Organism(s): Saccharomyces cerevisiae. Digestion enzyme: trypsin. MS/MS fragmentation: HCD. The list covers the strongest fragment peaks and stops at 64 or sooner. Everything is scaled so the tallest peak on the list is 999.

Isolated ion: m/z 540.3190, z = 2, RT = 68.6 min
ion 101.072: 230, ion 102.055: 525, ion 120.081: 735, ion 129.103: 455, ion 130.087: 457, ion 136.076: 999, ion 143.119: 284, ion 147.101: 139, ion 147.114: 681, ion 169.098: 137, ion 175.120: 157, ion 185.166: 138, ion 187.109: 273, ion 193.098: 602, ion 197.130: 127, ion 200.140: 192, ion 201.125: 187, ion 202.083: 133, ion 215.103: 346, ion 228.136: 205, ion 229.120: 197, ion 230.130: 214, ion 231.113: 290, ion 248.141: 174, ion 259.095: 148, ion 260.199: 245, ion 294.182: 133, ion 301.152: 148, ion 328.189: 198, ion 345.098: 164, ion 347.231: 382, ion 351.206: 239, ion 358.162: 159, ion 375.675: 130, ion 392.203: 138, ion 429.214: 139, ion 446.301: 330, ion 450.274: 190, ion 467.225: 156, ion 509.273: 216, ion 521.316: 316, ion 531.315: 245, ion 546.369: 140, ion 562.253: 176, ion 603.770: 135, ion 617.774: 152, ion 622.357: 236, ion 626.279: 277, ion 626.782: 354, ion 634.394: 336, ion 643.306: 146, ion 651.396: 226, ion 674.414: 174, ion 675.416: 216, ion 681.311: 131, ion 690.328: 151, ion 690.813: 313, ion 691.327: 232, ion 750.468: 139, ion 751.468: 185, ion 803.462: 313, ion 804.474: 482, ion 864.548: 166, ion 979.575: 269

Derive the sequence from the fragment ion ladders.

From precursor m/z 540.3190 and charge 2+, the neutral mass comes to 1078.623 Da.

y series from the C-terminal end, starting value H2O + H+ (19.018):
y1 147.114: +128.096 = K
y2 294.182: +147.068 = F
y3 351.206: +57.024 = G
y4 450.274: +99.068 = V
y5 521.316: +71.042 = A
y6 634.394: +113.078 = L/I
Subtracting the last y ion from MH+: 445.24 = unidentified residues

What the steps support is <445.24>LAVGFK; they leave the rest open. Read L as L or I.

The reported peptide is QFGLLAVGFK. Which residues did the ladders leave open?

QFGL weighs 445.233, for the gap of 445.24.
The peptide's calculated mass is 1078.618 Da.

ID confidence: confident, 99%
Assignments: 101.072 is a1 | 120.081 is F immonium | 129.103 is y1-H2O | 130.087 is y1-NH3 | 147.114 is y1 | 228.136 is int AVG | 248.141 is a2 | 294.182 is y2 | 351.206 is y3 | 429.214 is b4-NH3 | 450.274 is y4 | 521.316 is y5 | 531.315 is precursor-H2O++ | 634.394 is y6